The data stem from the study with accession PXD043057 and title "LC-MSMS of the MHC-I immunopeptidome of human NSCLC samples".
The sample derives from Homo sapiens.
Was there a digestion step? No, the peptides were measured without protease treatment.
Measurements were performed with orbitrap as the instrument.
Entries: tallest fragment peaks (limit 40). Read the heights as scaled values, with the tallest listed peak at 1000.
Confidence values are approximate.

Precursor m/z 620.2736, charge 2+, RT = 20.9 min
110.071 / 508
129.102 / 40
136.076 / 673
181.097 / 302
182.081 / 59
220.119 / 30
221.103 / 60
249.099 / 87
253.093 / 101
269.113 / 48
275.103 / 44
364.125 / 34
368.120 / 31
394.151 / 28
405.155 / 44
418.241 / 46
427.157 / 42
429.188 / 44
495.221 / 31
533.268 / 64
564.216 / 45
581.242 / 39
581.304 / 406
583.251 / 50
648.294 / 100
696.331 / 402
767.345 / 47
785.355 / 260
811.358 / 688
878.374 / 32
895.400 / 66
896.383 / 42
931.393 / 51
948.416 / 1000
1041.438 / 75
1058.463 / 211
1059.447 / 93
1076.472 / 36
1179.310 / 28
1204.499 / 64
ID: YQHDDGRVSY
Conf.: firm, 99%
Cleavages seen: 7 of 9
Protein: Glia maturation factor beta (GMFB, P60983)
Stretches of unproven order: G6-V8
Annotation:
948.416: y(8)
811.358: y(7)
136.076: imm(Y)
110.071: imm(H)
581.304: y(5)
696.331: y(6)
1058.463: b(9)
253.093: int. HD
1059.447: y(9)-NH3
1041.438: b(9)-NH3
182.081: y(1)
931.393: y(8)-NH3
269.113: y(2)
275.103: b(2)-NH3
429.188: b(3)
1076.472: y(9)
368.120: int. HDD